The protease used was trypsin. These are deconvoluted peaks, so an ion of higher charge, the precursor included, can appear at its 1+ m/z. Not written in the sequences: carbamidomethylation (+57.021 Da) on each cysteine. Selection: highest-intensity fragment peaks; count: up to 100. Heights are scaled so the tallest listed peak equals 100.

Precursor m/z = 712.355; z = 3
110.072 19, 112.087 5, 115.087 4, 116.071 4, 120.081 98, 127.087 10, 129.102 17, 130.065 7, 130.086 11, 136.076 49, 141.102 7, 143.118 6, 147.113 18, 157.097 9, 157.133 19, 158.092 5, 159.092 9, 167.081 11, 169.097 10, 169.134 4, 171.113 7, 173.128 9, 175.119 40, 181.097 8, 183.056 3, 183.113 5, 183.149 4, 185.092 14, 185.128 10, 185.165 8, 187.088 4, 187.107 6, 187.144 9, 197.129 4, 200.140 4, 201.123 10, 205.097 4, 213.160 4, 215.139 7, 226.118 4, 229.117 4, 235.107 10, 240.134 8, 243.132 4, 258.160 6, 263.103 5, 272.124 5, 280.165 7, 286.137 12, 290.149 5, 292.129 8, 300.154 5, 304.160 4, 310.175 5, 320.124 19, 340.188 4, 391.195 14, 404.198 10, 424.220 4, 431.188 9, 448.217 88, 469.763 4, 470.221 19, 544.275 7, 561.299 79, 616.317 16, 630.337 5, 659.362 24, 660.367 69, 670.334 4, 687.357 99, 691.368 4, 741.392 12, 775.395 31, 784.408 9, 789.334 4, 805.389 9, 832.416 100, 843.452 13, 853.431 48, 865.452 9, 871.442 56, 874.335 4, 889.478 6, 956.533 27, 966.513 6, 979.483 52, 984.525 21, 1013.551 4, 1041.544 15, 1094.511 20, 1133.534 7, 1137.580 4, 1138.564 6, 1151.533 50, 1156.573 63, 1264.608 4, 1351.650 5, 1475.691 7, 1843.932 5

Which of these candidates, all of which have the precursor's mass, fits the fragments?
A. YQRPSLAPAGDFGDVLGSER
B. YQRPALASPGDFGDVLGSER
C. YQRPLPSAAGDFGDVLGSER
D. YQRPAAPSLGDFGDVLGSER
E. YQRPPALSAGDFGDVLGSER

D
Count the b and y ions that match: 17 for A, 18 for B, 17 for C, 22 for D and 17 for E.

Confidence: 99%
Peak annotations: [(175.119, "y1"), (304.160, "y2"), (391.195, "y3"), (561.299, "y5"), (660.367, "y6"), (775.395, "y7"), (832.416, "y8"), (979.483, "y9"), (1094.511, "y10"), (1151.533, "y11"), (1264.608, "y12"), (1351.650, "y13"), (1843.932, "y18"), (292.129, "b2"), (616.317, "b5"), (687.357, "b6"), (784.408, "b7"), (871.442, "b8"), (984.525, "b9"), (1041.544, "b10"), (1156.573, "b11"), (1475.691, "b14"), (158.092, "y1-NH3"), (544.275, "y5-NH3"), (670.334, "b6-NH3"), (853.431, "b8-H2O"), (966.513, "b9-H2O"), (1138.564, "b11-H2O"), (659.362, "a6"), (843.452, "a8"), (956.533, "a9"), (1013.551, "a10"), (141.102, "int(PA-CO)"), (143.118, "int(LG-CO)"), (157.097, "int(PS-CO)"), (167.081, "int(PS-H2O)"), (169.097, "int(PA)"), (171.113, "int(LG)"), (173.128, "int(SL-CO)"), (183.113, "int(SL-H2O)"), (185.092, "int(PS)"), (185.165, "int(VL-CO)"), (201.123, "int(SL)"), (205.097, "int(FG)"), (213.160, "int(VL)"), (235.107, "int(DF-CO)"), (240.134, "int(PAA)"), (263.103, "int(DF)"), (272.124, "int(GDV)"), (286.137, "int(LGD)"), (320.124, "int(GDF)"), (424.220, "int(PAAPS)"), (470.221, "int(PSLGD)"), (112.087, "imm. R-NH3"), (120.081, "imm. F"), (136.076, "imm. Y")]